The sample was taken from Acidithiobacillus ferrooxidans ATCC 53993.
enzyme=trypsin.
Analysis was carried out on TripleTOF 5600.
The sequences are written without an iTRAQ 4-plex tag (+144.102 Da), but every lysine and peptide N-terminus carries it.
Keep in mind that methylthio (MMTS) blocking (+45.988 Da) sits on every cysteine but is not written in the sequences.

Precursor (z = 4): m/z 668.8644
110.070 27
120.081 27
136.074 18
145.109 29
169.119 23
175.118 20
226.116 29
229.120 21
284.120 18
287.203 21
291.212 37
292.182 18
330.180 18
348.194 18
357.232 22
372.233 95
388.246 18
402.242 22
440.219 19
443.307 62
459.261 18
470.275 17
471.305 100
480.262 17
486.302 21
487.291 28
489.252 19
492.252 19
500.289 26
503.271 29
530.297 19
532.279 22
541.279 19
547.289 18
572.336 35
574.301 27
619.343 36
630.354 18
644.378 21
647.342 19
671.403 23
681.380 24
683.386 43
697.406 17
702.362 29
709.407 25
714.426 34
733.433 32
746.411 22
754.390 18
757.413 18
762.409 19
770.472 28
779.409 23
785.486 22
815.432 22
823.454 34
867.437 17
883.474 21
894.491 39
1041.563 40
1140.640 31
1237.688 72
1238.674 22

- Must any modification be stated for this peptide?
  No modifications to list.

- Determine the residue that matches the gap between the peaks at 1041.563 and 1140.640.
  Here the gap is 99.077, a match for valine (V) with its residue mass of 99.068.

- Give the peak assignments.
  imm. H (110.07) | imm. F (120.08) | intact tag (145.11) | y1 (175.12) | b3 (372.23) | a4 (443.31) | y4 (459.26) | b4 (471.31) | y11++ (619.34) | b6 (683.39) | y19+++ (702.36) | y6 (709.41) | y7 (823.45) | b8 (883.47) | y8 (894.49) | y9 (1041.56) | y10 (1140.64) | y11 (1237.69)

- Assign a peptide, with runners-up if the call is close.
  GLGVPDAEPQVDLPVFANHLNVAR
Confidence: 0.99